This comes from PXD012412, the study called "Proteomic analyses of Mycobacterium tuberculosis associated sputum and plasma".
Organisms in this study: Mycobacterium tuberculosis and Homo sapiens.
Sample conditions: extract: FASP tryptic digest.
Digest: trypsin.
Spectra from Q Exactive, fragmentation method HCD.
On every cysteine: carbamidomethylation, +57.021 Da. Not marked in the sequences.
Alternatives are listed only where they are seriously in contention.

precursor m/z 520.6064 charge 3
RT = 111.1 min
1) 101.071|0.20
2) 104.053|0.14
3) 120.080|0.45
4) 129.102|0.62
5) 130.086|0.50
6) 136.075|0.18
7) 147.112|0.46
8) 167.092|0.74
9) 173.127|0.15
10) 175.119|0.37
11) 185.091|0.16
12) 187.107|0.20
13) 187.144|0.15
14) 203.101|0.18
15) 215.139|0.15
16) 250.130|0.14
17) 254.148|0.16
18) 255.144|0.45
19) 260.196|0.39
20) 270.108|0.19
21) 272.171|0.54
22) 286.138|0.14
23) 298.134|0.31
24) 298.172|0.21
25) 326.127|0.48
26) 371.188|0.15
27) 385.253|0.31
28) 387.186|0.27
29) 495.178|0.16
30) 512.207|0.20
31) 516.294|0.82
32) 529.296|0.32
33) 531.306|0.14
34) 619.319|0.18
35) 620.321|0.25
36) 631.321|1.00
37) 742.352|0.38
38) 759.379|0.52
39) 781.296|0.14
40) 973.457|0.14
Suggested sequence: TTLTGLDVQDMLPR
Estimated confidence: 0.99
Theoretical neutral mass: 1558.8025 Da; Mass error: -3.3 ppm; Explained intensity: 49%; Protein's organism: Homo sapiens; Neutral mass: 1558.797 Da; Order not fixed by the main ion series: L3-V8
Peak annotations:
- 101.071: Imm-Q
- 104.053: Imm-M
- 175.119: y1
- 185.091: b2-H2O
- 187.144: internal TL-CO
- 203.101: b2
- 215.139: internal TL
- 255.144: y2-NH3
- 272.171: y2
- 286.138: internal GLD
- 298.172: b3-H2O
- 371.188: y6-H2O++
- 385.253: y3
- 387.186: internal TGLD
- 516.294: y4
- 631.321: y5
- 742.352: y6-NH3
- 759.379: y6